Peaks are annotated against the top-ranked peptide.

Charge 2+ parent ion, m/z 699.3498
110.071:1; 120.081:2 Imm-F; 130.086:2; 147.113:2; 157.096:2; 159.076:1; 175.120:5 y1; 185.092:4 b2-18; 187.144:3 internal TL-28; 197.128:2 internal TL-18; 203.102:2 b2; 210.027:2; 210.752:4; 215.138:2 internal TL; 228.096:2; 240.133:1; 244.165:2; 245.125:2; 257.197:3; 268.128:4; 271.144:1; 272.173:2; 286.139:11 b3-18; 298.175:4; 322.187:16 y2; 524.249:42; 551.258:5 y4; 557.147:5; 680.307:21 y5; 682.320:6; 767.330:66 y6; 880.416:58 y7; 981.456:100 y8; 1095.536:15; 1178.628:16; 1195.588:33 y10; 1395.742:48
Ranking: {"TTTLTLSENDFR": "99%"}
Molecular formula: C59H96N16O23
Calculated mass: 1396.6834 Da
Explained intensity: 66%
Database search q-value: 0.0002
Source protein: Uncharacterized protein (CHLRE_12g497850v5, A8JGL0)

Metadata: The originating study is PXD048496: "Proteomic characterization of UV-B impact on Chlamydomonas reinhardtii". The sample comes from Chlamydomonas reinhardtii. Sample conditions: material: cells, membrane-enriched pellet; treatment: UV-B; time: 16 h; medium: High Salt Medium. Peptides were produced with trypsin as the protease. Note that the instrument was Q Exactive HF.